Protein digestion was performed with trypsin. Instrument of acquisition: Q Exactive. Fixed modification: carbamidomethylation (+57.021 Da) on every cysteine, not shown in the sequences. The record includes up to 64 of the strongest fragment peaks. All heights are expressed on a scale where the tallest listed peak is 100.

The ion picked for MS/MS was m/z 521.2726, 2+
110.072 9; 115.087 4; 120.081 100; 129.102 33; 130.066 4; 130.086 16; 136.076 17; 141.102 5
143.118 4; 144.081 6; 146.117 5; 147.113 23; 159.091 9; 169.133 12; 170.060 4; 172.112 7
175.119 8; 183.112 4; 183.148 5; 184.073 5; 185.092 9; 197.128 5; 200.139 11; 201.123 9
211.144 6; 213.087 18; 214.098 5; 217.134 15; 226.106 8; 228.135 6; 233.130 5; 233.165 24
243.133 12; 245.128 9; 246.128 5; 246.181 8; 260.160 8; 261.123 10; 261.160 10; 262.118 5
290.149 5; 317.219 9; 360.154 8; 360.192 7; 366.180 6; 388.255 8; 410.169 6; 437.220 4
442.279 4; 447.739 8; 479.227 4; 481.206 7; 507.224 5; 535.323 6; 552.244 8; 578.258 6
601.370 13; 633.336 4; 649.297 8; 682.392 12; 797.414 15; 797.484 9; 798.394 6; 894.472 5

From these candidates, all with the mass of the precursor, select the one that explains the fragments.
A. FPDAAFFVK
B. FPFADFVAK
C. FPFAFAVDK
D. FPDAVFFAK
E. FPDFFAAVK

E
The counts of b and y ions that match are 9 for A, 7 for B, 5 for C, 7 for D and 12 for E.

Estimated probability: 0.99
Annotation:
ion	m/z
imm F	120.081
y1-18	129.102
y1-17	130.086
y1	147.113
a2	217.134
b2	245.128
y2	246.181
internal FAA	290.149
y3	317.219
b3	360.154
internal FFA	366.180
y4	388.255
internal DFF	410.169
internal FFAA	437.220
y8^2	447.739
a4	479.227
internal DFFA	481.206
b4	507.224
y5	535.323
internal PDFFA	578.258
internal PDFFAA	649.297
y6	682.392
y7	797.414
y8	894.472